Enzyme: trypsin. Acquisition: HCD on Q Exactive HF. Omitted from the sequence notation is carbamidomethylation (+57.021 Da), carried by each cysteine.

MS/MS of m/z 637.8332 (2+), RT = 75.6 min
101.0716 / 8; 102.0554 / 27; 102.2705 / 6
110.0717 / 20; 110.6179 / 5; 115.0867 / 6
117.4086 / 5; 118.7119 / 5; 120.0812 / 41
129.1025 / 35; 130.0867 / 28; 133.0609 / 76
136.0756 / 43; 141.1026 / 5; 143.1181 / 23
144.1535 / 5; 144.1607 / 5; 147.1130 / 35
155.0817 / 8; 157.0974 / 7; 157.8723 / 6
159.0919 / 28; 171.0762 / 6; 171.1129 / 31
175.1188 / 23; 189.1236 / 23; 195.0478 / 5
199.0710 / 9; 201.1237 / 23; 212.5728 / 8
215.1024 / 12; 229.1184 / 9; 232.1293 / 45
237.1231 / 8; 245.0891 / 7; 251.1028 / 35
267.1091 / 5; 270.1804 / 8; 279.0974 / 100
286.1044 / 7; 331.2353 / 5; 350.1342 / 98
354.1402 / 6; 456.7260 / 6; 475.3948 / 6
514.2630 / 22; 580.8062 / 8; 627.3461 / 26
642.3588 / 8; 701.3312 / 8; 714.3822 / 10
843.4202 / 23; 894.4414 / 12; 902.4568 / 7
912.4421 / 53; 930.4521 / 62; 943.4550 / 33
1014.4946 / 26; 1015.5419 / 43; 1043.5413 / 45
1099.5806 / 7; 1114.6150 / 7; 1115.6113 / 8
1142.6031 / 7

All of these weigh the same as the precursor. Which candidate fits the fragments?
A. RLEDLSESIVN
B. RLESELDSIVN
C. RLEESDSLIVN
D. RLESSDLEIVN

Best fit: A
Matched fragment ions of the b and y series: 9 for A, 6 for B, 5 for C and 5 for D.

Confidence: very strong
Ion assignments: 133.06 y1; 232.13 y2; 514.26 b4; 627.35 b5; 714.38 b6; 843.42 b7; 930.45 b8; 1043.54 b9; 1142.60 b10; 215.10 y2-17; 912.44 b8-18; 456.73 b8-18^2; 902.46 a8; 1015.54 a9; 1114.62 a10; 102.06 Imm-E; 1115.61 a10 isotope